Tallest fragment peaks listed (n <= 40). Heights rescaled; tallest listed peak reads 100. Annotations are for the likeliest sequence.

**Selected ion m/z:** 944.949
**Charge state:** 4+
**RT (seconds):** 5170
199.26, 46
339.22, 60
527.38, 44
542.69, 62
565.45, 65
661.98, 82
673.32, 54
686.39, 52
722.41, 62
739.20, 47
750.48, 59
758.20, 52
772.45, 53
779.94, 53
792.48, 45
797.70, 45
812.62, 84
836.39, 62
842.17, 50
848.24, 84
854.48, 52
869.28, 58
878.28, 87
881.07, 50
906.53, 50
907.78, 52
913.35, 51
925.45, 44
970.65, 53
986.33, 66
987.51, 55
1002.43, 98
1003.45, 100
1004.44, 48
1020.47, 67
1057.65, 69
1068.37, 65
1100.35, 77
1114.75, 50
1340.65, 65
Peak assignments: a2 = 199.26, b10^2 = 565.45, y7 = 722.41, b16^2 = 906.53, y10-H3PO4 = 1002.43, y9 = 1003.45, y9 isotope = 1004.44, y10 = 1100.35, y13-H3PO4 = 1340.65
Peptide: ILDHANLQSHLQQQGQMTSAHPLQPNS(ph)TGGSMNR
Match probability: 55%
Next best: ILDHANLQSHLQQQGQMTSAHPLQPNSTGGS(ph)MNR (20%); ILDHANLQSHLQQQGQMTSAHPLQPNST(ph)GGSMNR (10%); another sequence or form (15%)
Source protein: RNA-binding protein PIN4 (PIN4, P34217)
Position in protein: 363-396
Protein's organism: Saccharomyces cerevisiae

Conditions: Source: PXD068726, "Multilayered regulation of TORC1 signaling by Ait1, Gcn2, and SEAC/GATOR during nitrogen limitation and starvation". This one is from Saccharomyces cerevisiae. The proteins underwent trypsin digestion. The mass spectrometer used for acquisition was Orbitrap Fusion Lumos. Fragment masses are of low resolution, good to about 0.5 m/z.